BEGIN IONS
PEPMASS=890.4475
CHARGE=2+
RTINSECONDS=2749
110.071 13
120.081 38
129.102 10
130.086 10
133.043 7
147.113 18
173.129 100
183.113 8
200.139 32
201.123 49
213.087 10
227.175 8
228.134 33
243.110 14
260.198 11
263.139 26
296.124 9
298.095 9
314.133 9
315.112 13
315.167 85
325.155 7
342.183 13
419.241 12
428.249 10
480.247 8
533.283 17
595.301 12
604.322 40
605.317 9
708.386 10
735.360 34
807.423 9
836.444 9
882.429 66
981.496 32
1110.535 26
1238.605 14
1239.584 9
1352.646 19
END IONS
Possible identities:
#1 SINLNQEVFMANRPF (confident, 99%)
PTMs: none
Theoretical neutral mass: 1778.8774 Da
Mass error: +1.7 ppm
Explained intensity: 75%
Backbone bonds with an ion: 12 of 14
Protein: Antithrombin-III (LOC106613587, A0A1S3T4H3)
Position in protein: 414-428
Measured neutral mass: 1778.880 Da
Order not shown by the fragments: S1-I2, P14-F15
Fragment assignments:
| m/z | ion |
|---|---|
| 120.081 | immonium F |
| 173.129 | a2 |
| 183.113 | b2-H2O |
| 200.139 | int IN-CO |
| 201.123 | b2 |
| 228.134 | int IN |
| 243.110 | int NQ |
| 263.139 | y2 |
| 315.167 | b3 |
| 419.241 | y3 |
| 428.249 | b4 |
| 533.283 | y4 |
| 604.322 | y5 |
| 735.360 | y6 |
| 882.429 | y7 |
| 981.496 | y8 |
| 1110.535 | y9 |
| 1238.605 | y10 |
| 1352.646 | y11 |

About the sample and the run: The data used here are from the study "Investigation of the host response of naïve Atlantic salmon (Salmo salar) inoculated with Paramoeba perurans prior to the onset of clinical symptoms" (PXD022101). The sample was prepared from Salmo salar. Experimental condition: material: blood serum. Digested with trypsin. Tandem mass spectra were obtained on Q Exactive by means of HCD fragmentation.